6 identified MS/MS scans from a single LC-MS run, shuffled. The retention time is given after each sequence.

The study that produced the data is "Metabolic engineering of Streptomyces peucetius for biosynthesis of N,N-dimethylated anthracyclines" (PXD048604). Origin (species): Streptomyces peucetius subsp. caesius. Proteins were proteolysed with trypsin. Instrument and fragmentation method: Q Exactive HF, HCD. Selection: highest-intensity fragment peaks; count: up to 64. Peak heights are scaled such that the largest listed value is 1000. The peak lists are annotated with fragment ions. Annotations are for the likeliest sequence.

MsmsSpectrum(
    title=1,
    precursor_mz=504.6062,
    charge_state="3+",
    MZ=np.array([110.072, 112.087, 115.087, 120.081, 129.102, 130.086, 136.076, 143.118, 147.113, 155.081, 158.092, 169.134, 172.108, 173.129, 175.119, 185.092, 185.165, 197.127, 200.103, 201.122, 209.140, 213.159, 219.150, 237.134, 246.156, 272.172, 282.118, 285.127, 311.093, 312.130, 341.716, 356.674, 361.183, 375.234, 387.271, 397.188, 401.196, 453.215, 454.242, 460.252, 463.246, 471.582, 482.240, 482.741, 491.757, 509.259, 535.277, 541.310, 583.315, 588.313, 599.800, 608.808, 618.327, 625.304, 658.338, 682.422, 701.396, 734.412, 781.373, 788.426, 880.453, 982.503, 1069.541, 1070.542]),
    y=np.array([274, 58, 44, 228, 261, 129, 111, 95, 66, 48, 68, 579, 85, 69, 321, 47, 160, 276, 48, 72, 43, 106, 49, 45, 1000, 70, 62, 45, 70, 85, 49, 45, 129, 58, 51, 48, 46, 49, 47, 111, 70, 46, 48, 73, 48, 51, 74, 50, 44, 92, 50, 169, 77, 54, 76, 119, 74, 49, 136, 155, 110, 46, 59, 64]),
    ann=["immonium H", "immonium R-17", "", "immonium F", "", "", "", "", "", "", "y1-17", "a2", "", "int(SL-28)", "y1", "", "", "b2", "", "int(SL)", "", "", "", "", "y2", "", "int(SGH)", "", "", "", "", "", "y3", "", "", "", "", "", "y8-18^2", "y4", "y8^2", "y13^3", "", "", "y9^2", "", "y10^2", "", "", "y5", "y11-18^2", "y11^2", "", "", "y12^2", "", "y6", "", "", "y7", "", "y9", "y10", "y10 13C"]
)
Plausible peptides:
1. VPVFSGHSLQVN(deam)AR (prob. 0.99)
RT: 38.9 min

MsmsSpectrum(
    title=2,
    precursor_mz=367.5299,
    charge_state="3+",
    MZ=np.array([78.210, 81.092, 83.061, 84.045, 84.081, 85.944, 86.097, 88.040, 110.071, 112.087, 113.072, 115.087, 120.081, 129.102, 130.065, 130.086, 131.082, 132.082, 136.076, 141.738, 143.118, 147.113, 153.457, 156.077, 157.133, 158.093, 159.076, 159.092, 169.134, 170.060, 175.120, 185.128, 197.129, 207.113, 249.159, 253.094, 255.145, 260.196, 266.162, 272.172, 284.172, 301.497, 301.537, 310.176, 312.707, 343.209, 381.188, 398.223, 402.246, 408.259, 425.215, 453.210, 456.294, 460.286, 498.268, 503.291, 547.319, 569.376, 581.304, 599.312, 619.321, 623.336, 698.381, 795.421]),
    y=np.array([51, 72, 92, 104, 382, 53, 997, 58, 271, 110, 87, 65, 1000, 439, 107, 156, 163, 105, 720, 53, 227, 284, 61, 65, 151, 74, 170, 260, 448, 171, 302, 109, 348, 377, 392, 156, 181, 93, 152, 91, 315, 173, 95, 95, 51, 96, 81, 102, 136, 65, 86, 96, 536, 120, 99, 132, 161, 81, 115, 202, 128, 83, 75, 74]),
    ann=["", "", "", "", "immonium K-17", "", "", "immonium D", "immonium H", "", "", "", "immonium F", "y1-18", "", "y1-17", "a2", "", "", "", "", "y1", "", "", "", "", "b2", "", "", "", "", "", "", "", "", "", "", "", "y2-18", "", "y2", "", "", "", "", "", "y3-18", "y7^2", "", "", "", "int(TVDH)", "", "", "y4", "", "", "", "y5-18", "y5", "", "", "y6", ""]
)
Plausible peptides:
1. ASFPVTVDHK (prob. 0.99)
RT: 30.7 min

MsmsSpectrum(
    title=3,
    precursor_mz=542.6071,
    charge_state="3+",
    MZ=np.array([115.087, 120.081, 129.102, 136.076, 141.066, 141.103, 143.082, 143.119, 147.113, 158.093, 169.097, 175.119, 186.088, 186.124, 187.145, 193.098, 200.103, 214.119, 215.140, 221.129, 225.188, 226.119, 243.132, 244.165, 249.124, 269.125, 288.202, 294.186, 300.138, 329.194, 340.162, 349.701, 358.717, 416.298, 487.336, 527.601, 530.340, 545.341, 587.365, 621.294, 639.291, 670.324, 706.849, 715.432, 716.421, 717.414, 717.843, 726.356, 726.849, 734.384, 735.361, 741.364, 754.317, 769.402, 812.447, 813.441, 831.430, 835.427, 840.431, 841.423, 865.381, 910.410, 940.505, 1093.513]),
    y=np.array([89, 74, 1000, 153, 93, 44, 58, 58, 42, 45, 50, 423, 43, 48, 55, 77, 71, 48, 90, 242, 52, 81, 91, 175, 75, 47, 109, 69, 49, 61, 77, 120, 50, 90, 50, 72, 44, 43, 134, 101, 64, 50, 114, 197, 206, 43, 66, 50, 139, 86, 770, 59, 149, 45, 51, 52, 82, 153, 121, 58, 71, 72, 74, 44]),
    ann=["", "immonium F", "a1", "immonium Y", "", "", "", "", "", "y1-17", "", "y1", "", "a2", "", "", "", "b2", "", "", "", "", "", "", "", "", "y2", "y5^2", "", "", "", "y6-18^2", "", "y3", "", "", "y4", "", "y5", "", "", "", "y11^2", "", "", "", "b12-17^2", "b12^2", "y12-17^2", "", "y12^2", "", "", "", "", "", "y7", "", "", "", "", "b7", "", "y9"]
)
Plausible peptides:
1. (cam)-VGYRFDDEGNKIR (prob. 0.90)
RT: 29.0 min

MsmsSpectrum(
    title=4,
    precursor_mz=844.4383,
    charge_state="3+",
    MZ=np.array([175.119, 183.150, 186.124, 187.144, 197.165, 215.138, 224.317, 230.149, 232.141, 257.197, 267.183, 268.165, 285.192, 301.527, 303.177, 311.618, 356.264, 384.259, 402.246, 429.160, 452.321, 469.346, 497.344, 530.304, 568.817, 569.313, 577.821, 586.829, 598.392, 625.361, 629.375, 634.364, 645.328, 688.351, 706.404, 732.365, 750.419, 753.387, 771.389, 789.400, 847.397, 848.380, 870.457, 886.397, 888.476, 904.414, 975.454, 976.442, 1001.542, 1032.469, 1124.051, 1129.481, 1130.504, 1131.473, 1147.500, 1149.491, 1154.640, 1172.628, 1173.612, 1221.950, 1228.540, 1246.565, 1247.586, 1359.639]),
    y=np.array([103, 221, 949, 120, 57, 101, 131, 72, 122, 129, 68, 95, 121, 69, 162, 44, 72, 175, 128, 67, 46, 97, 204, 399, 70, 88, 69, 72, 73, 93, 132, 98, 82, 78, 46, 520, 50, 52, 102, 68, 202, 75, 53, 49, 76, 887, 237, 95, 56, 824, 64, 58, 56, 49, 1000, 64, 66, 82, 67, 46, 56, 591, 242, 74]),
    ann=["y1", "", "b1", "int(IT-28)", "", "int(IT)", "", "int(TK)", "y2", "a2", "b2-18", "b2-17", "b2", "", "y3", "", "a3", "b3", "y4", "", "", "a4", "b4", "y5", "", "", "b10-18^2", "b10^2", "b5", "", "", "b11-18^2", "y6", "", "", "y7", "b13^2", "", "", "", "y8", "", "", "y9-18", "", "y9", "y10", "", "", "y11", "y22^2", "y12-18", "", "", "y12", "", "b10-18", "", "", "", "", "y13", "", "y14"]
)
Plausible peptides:
1. (cam)-KVVITKDETTIVDGAGDSDQVAGR (prob. 0.85)
2. K(cam)VVITKDETTIVDGAGDSDQVAGR (prob. 0.05)
Same sequence; the site is what is uncertain.
RT: 33.4 min

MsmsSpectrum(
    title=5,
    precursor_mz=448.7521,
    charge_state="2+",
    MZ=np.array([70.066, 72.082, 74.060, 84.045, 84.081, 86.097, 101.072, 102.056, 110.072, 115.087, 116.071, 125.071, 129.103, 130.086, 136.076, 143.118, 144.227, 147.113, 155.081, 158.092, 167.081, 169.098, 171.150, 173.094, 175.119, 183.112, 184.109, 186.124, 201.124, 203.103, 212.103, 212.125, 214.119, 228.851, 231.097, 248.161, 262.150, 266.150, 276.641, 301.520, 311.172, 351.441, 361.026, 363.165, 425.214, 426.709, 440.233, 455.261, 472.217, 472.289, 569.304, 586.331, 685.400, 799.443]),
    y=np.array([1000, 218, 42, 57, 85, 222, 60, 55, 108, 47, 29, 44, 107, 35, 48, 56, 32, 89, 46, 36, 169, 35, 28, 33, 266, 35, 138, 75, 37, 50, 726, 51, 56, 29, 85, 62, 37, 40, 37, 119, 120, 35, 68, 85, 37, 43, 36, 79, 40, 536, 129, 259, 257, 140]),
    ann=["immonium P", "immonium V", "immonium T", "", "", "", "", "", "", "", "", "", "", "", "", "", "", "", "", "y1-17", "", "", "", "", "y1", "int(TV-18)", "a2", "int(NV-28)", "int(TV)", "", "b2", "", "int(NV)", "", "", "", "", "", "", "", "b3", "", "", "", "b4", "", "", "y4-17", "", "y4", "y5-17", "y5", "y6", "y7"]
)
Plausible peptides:
1. PNVNPTVR (prob. 0.99)
RT: 21.3 min

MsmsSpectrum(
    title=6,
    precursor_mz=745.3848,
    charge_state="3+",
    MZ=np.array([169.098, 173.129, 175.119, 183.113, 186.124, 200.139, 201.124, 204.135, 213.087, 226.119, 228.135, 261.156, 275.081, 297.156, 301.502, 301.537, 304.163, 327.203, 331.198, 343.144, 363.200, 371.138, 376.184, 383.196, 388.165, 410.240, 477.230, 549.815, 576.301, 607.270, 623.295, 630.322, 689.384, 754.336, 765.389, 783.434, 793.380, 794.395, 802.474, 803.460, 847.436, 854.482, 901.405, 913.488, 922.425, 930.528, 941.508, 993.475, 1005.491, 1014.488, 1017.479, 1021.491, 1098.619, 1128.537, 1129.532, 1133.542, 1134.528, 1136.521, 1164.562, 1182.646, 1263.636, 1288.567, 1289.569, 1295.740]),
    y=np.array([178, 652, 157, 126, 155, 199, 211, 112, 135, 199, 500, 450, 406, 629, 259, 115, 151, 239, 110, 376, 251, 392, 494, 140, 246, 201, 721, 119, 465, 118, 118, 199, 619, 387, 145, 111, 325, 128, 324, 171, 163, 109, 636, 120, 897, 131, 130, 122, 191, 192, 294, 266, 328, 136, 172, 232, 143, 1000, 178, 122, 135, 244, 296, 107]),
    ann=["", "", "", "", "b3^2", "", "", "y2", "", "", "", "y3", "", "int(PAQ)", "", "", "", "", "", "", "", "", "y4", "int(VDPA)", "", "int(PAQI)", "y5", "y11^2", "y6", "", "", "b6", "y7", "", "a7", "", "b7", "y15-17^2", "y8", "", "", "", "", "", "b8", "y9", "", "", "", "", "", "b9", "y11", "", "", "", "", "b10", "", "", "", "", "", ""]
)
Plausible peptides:
1. TLRDSGYEVDPAQILVTN(deam)GGK (prob. 0.99)
RT: 49.6 min